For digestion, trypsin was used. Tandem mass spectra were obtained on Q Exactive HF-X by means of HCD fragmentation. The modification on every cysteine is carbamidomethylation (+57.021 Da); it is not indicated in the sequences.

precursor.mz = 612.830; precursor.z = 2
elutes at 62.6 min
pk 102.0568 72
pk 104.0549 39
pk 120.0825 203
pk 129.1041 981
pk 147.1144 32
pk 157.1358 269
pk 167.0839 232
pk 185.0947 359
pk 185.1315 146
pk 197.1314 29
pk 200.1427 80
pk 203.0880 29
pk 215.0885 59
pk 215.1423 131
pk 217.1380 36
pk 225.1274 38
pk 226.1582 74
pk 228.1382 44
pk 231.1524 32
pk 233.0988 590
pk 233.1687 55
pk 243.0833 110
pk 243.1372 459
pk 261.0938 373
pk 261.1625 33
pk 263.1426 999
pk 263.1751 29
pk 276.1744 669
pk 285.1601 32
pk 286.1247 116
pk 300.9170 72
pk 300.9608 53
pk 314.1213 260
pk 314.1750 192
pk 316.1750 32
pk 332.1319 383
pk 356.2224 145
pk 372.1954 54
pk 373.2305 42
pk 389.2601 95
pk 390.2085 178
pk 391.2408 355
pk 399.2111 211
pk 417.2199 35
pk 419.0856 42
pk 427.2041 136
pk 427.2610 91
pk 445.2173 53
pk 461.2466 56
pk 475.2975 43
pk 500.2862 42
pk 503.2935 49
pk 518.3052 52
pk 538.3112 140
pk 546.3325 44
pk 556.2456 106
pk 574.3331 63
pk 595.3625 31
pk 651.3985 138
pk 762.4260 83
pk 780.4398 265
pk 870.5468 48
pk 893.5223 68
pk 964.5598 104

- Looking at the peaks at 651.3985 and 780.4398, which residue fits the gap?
  A gap of 129.0413 fits glutamate (E), residue mass 129.0426.

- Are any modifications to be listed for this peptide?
  No modification to report.

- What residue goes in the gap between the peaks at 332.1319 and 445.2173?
  Delta = 113.0854; match: leucine or isoleucine (L/I) (residue mass 113.0841).

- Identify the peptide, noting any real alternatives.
  EMAIELFKPF - 99%

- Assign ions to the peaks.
  102.0568 a_1
104.0549 Imm-M
120.0825 Imm-F
157.1358 internal AI-CO
185.1315 internal AI
203.0880 internal MA
215.1423 internal IE-CO
225.1274 internal IE-H2O
226.1582 internal KP
233.0988 a_2
233.1687 internal LF-CO
243.0833 b_2-H2O
243.1372 internal IE
261.0938 b_2
261.1625 internal LF
263.1426 y_2
276.1744 internal FK
314.1213 b_3-H2O
314.1750 internal AIE
316.1750 internal MAI
332.1319 b_3
356.2224 internal IEL
372.1954 internal ELF-H2O
373.2305 y_3-H2O
389.2601 internal LFK
390.2085 internal ELF
391.2408 y_3
417.2199 a_4
427.2041 b_4-H2O
427.2610 internal AIEL
445.2173 b_4
503.2935 internal IELF
518.3052 internal ELFK
538.3112 y_4
556.2456 b_5-H2O
651.3985 y_5
762.4260 y_6-H2O
780.4398 y_6
893.5223 y_7
964.5598 y_8